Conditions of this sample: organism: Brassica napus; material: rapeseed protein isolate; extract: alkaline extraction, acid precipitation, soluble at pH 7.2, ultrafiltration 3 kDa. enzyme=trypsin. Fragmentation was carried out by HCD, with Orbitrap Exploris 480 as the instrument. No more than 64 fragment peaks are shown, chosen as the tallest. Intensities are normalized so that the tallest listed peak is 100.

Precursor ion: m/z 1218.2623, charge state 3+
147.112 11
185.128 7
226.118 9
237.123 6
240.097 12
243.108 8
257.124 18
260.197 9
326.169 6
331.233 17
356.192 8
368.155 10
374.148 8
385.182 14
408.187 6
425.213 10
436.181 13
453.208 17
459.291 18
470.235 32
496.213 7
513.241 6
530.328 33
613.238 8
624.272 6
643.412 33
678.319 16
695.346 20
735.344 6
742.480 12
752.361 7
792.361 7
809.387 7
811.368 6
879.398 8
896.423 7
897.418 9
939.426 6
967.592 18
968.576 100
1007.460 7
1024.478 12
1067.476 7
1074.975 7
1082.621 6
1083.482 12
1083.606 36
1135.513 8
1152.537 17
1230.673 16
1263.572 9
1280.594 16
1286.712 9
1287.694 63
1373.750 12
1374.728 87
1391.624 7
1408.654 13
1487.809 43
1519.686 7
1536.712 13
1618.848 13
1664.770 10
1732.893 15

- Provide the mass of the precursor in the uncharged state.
  The value is 3651.765 Da, the product of (m/z − 1.00728) and 3.

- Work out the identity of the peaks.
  {"968.576": "y9", "1374.728": "y13", "1287.694": "y12", "1487.809": "y14", "1083.606": "y10", "530.328": "y5", "643.412": "y6", "470.235": "b5", "695.346": "b7", "459.291": "y4", "257.124": "QQ internal", "331.233": "y3", "1152.537": "b12", "453.208": "b5-NH3", "678.319": "b7-NH3", "1280.594": "b13", "1230.673": "y11", "1732.893": "y16", "385.182": "QQQ internal", "1408.654": "b14", "1618.848": "y15", "1536.712": "b15", "1024.478": "b11", "742.480": "y7", "147.112": "y1", "1664.770": "b16", "260.197": "y2", "226.118": "PQ internal", "1263.572": "b13-NH3", "243.108": "QN internal", "1135.513": "b12-NH3", "374.148": "QNM internal", "879.398": "b10-NH3", "356.192": "b4", "1391.624": "b14-NH3", "896.423": "b10", "1007.460": "b11-NH3", "185.128": "b2", "752.361": "b8", "809.387": "b9", "1519.686": "b15-NH3", "792.361": "b9-NH3", "735.344": "b8-NH3", "513.241": "QQQQ internal", "326.169": "PQ(deam)V internal"}

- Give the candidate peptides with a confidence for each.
  1) LAGNNPQGGSQQQQQQQQNMLSGFDPQ(deam)VLAQALK | good